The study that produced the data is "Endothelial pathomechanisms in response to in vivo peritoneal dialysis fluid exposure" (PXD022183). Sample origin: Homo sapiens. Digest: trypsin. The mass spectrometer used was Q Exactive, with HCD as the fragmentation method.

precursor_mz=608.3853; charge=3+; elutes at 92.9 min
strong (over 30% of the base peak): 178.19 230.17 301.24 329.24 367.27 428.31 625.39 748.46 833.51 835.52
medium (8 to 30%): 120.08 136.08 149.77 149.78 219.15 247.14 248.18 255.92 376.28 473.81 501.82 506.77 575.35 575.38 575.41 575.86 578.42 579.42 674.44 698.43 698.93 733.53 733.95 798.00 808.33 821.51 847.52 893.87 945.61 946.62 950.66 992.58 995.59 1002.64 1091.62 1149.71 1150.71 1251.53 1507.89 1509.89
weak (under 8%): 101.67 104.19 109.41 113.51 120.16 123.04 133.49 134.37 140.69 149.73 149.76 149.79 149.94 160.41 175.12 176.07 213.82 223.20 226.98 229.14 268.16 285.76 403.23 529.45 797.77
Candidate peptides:
  (tmt)-VVFVFGPDK(tmt)K(tmt) (prob. 0.99)
Monoisotopic mass: 1822.1325 Da; Backbone bonds with an ion: 8 of 9; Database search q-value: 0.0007; Protein match: Peroxiredoxin-6 (PRDX6, P30041); Organism: Homo sapiens; Precursor neutral mass: 1822.134 Da; Residues whose order the peaks leave open: P7-D8
Matched peaks: 120.08 imm. F, 230.17 tag ion, 301.24 a1, 329.24 b1, 367.27 y2++, 376.28 y1, 428.31 b2, 501.82 y5++, 575.35 y6++, 575.38 b3, 674.44 b4, 698.43 y8++, 733.53 y2, 821.51 b5, 945.61 y4, 946.62 y4 isotope, 1002.64 y5, 1149.71 y6